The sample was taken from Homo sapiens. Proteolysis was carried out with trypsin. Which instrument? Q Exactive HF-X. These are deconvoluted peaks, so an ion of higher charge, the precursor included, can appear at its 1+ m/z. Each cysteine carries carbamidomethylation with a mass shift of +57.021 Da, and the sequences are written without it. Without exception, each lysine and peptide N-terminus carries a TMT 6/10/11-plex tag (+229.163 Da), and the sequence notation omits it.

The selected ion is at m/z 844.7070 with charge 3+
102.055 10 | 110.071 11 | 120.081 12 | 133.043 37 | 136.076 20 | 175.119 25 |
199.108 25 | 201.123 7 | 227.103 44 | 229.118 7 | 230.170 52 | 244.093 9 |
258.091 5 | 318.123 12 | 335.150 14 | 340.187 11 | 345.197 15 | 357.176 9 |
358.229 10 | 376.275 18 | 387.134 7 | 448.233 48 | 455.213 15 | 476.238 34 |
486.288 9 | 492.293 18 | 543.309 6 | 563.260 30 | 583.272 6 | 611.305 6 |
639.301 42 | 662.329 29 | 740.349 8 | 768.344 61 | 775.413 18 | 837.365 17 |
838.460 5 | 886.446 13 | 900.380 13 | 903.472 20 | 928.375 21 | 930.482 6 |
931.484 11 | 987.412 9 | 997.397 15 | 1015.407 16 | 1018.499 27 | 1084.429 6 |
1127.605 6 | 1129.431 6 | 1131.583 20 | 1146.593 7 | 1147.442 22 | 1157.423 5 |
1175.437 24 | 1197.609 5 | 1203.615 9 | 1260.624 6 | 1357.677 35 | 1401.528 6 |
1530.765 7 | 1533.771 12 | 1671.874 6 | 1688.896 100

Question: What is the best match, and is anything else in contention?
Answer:
1. DMYECSCPELDQLVDICR (prob. 0.99)

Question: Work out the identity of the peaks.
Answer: 768.344 -> b4; 230.170 -> whole tag; 448.233 -> y3; 227.103 -> internal PE; 639.301 -> b3; 133.043 -> immonium C(cam); 1357.677 -> y11; 476.238 -> b2; 563.260 -> y4; 662.329 -> y5; 1018.499 -> y8; 175.119 -> y1; 199.108 -> internal PE-CO; 1175.437 -> b7; 1147.442 -> a7; 928.375 -> b5; 903.472 -> y7; 1131.583 -> y9; 136.076 -> immonium Y; 775.413 -> y6; 1015.407 -> b6; 455.213 -> internal PELD; 997.397 -> b6-H2O; 345.197 -> b1; 335.150 -> y2; 900.380 -> a5; 886.446 -> y7-NH3; 318.123 -> y2-NH3; 340.187 -> internal PEL; 102.055 -> immonium E; 244.093 -> internal DQ; 987.412 -> a6; 357.176 -> internal LDQ; 740.349 -> a4; 387.134 -> internal CPE; 229.118 -> internal LD; 201.123 -> internal LD-CO; 611.305 -> a3; 1260.624 -> y10; 583.272 -> internal PELDQ; 1401.528 -> b9; 258.091 -> internal CP; 1157.423 -> b7-H2O

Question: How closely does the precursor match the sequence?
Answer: From the calculated m/z, 844.7074, an error of -0.5 ppm follows.